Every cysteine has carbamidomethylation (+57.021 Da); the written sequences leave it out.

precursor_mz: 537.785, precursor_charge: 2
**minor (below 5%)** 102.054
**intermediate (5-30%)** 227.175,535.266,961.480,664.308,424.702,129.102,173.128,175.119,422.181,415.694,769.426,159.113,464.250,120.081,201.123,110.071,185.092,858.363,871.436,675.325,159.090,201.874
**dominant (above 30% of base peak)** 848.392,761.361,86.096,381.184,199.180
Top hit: LLSPELCSR
Conf.: secure
Modified residues: only the fixed ones
Molecular formula: C45H79N13O15S
Source protein: C3H1-type domain-containing protein (TGME49_212220, A0A125YVV8)
Residues: 312-320
What each peak is: y7 at 848.392 | y6 at 761.361 | immonium L/I at 86.096 | y6++ at 381.184 | a2 at 199.180 | b2 at 227.175 | y4 at 535.266 | y8 at 961.480 | y5 at 664.308 | y7++ at 424.702 | int. LS-CO at 173.128 | y1 at 175.119 | y3 at 422.181 | y7-H2O++ at 415.694 | int. LS at 201.123 | int. SP at 185.092 | immonium E at 102.054

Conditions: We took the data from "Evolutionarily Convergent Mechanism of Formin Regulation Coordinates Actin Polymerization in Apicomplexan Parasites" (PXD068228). Organism: Toxoplasma gondii ME49. Sample details: strain: ME49; extract: in-gel tryptic digest. Enzyme: trypsin. Measured on Orbitrap Eclipse.